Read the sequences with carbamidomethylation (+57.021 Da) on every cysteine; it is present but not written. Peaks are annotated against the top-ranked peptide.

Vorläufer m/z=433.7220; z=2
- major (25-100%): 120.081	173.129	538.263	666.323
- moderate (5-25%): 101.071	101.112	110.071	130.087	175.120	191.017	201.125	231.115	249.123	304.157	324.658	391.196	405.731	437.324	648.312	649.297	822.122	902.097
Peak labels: 175.120 is y1; 391.196 is y3; 538.263 is y4; 666.323 is y5; 201.125 is b2; 648.312 is y5-H2O; 649.297 is y5-NH3; 324.658 is y5-H2O++; 173.129 is a2; 101.071 is imm. Q; 120.081 is imm. F
Proposed peptide: SIQFSER, 98%
Mods: none
Elemental formula: C37H59N11O13
Calculated monoisotopic mass: 865.4294 Da
Precursor mass error: +0.1 ppm
Matched intensity: 82%
Bond coverage: 4 of 6
Order not fixed by the main ion series: S1-I2, S5-E6

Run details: Enzyme: trypsin. MS instrument: Orbitrap Exploris 480 | fragmentation: HCD.